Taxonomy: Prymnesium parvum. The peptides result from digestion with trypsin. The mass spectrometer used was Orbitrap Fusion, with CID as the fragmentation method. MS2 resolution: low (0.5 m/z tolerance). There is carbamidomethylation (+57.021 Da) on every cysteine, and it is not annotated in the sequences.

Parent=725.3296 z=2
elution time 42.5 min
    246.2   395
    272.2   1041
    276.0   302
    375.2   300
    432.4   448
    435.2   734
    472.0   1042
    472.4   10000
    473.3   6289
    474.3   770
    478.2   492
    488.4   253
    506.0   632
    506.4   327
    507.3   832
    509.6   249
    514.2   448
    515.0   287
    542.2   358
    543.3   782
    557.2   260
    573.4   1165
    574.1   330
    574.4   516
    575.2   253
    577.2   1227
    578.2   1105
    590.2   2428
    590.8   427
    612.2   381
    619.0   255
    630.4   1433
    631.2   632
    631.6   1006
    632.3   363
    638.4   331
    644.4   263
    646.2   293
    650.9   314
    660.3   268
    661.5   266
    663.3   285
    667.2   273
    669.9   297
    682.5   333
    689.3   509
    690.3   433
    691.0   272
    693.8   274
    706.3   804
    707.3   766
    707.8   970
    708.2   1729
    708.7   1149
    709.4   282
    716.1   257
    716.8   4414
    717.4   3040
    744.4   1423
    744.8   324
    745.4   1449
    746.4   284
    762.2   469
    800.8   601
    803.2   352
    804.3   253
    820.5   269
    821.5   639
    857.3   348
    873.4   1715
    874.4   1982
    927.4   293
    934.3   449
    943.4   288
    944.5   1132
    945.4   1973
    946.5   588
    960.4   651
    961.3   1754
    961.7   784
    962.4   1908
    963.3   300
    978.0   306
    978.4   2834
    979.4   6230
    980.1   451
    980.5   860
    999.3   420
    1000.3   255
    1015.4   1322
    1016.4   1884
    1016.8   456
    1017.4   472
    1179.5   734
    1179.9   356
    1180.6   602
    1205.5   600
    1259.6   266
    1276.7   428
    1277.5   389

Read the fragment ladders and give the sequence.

At charge 2+, a precursor m/z of 725.3296 gives a neutral mass of 1448.645 Da.

We read the y series from the C-terminus, starting from water plus a proton (19.018):
y2 246.2: +227.2 = maybe A + R, or K/Q + V, or L/I + N; order not shown
y3 375.2: +129.0 = E
y4 472.4: +97.2 = P
y5 573.4: +101.0 = T
y6 630.4: +57.0 = G
y7 744.4: +114.0 = N
y8 873.4: +129.0 = E
y9 944.5: +71.1 = A
y10 1015.4: +70.9 = A
Interval from the last y ion to the full peptide (MH+): 434.3 = an unread stretch

b ladder (N-terminus first), start = proton (1.007):
b(n) 272.2: +271.2 = maybe D + R; order not shown
b(n) 435.2: +163.0 = Y
b(n) 506.4: +71.2 = A
b(n) 577.2: +70.8 = A
b(n) 706.3: +129.1 = E
b(n) 820.5: +114.2 = N
b(n) 978.4: +157.9 = maybe A + S, or G + T; order not shown

Putting the steps together: <271.2>YAAENGTPE<227.2>. This is not a full sequence.

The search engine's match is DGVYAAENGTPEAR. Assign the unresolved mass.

- DGV: calculated 271.117, observed 271.2
- AR: calculated 227.138, observed 227.2
The peptide's calculated mass is 1448.653 Da.

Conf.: 99%
Fragment assignments:
- y4, 472.4
- prec-H2O^2, 716.8
- b10, 978.4
- b10-NH3, 961.3
- y8, 873.4
- y6, 630.4
- y7, 744.4
- y10, 1015.4
- b6, 577.2
- y5, 573.4
- y9, 944.5
- b3, 272.2
- b7, 706.3
- b4, 435.2
- b10-H2O, 960.4
- y6 13C, 631.2
- a5, 478.2
- y2, 246.2
- b5, 506.4
- y3, 375.2
- y9-NH3, 927.4
- b8, 820.5
- y12-H2O, 1259.6